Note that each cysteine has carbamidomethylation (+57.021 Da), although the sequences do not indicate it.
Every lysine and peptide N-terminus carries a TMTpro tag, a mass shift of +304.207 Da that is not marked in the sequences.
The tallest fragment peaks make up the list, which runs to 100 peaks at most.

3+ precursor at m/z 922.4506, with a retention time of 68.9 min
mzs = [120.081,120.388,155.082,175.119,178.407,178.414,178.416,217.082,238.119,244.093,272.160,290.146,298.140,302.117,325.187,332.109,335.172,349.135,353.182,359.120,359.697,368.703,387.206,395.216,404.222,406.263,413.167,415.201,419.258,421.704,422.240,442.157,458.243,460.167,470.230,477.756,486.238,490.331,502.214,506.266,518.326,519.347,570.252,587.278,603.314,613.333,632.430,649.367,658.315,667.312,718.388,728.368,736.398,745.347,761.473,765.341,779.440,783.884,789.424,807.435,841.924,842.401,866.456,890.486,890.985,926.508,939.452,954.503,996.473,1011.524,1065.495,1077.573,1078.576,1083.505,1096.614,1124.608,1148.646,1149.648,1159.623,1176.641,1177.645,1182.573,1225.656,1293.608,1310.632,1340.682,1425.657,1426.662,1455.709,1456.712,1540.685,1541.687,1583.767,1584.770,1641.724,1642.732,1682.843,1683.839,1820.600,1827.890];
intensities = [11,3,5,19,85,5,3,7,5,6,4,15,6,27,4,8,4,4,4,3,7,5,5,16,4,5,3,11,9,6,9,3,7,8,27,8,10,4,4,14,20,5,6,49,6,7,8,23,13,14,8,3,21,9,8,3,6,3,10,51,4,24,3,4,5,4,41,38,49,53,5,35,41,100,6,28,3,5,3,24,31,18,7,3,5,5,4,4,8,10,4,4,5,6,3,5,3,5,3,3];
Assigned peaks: 175.119 [y1], 290.146 [y2], 587.278 [y5], 658.315 [y6], 745.347 [y7], 842.401 [y8], 421.704 [y8 2+], 939.452 [y9], 470.230 [y9 2+], 996.473 [y10], 1083.505 [y11], 1182.573 [y12], 1310.632 [y13], 1425.657 [y14], 1540.685 [y15], 1641.724 [y16], 419.258 [b1], 518.326 [b2], 649.367 [b3], 736.398 [b4], 807.435 [b5], 954.503 [b6], 1011.524 [b7], 1124.608 [b8], 1225.656 [b9], 1340.682 [b10], 1455.709 [b11], 1583.767 [b12], 1682.843 [b13], 570.252 [y5-NH3], 1065.495 [y11-H2O], 1293.608 [y13-NH3], 718.388 [b4-H2O], 789.424 [b5-H2O], 490.331 [a2], 779.440 [a5], 926.508 [a6], 1096.614 [a8], 155.082 [internal GP], 217.082 [internal TD], 244.093 [internal DQ], 272.160 [internal GLT], 298.140 [internal PAE], 332.109 [internal TDD], 353.182 [internal PPSA], 359.120 [internal DDQ], 413.167 [internal PAED], 460.167 [internal TDDQ], 120.081 [immonium F], 1426.662 [y14 isotope], 1456.712 [b11 isotope], 1541.687 [y15 isotope], 1584.770 [b12 isotope], 1642.732 [y16 isotope], 1683.839 [b13 isotope]
Sequence: NVMSAFGLTDDQVSGPPSAPAEDR
ID confidence: very high, 99%
Alternative assignments: -
Elemental formula: C111[13C]7H186N30[15N]2O42S
Calculated mass: 2764.3299 Da
Matched intensity: 63%
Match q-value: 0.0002
Source protein: Protein TFG (TFG, Q92734)
Location: 180-203

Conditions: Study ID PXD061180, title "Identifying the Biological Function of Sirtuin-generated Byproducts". The sample analysed here came from Homo sapiens. Conditions of this sample: strain: HCT116; material: cell lysate; extract: soluble fraction after 48-58 °C heat gradient; multiplexed treatments: water control, O-acetyl-ADP-ribose, ADP-ribose, nicotinamide, NAD, AMP (1 mM each). Protein cleavage by trypsin. MS2 spectra: HCD, acquired on Orbitrap Fusion Lumos.